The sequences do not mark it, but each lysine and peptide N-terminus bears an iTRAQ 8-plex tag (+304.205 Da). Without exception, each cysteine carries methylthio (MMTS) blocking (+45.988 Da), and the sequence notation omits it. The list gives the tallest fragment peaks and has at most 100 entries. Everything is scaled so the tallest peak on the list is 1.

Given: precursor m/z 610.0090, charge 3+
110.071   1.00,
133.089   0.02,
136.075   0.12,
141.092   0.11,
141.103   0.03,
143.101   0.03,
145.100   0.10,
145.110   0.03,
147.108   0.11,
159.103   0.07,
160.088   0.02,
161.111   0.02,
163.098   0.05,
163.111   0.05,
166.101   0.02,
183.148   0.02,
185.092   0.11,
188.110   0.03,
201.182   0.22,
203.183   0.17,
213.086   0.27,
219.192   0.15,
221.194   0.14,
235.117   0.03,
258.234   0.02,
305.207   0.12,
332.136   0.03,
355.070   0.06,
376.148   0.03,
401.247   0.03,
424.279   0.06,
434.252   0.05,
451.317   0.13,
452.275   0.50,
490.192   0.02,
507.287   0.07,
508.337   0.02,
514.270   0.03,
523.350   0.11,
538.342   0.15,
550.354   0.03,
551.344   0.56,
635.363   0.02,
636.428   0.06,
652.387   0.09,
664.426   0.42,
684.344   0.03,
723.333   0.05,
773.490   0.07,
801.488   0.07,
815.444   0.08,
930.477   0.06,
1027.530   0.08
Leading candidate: FVIHPDYNSK (confident, 99%)
Mods: only the fixed ones; Elemental formula: C71[13C]14H130N20[15N]2O22; Theoretical neutral mass: 1827.0140 Da; Intensity explained: 70%; Bonds covered: 9 of 9; Organism: Trichinella pseudospiralis; Measured neutral mass: 1827.005 Da; Peptide ends: one end was not made by the enzyme; Order not shown by the fragments: none
Ion assignments: 451.32 y(1), 538.34 y(2), 652.39 y(3), 815.44 y(4), 930.48 y(5), 1027.53 y(6), 514.27 y(6)++, 452.28 b(1), 551.34 b(2), 664.43 b(3), 801.49 b(4), 401.25 b(4)++, 507.29 b(6)++, 635.36 y(3)-NH3, 424.28 a(1), 523.35 a(2), 636.43 a(3), 773.49 a(4), 185.09 int. PD-CO, 213.09 int. PD, 235.12 int. HP, 376.15 int. PDY, 490.19 int. PDYN, 110.07 Imm-H, 136.08 Imm-Y

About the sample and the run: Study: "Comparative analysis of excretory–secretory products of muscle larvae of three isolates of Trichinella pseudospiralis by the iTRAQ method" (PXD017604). Material from Trichinella pseudospiralis was analysed. Conditions of this sample: material: excretory-secretory products of muscle larvae; time: muscle larva stage; isolates mixed: USA, Australia, Russia (2 channels each). Digestion of the proteins employed trypsin. For these measurements the instrument was Q Exactive.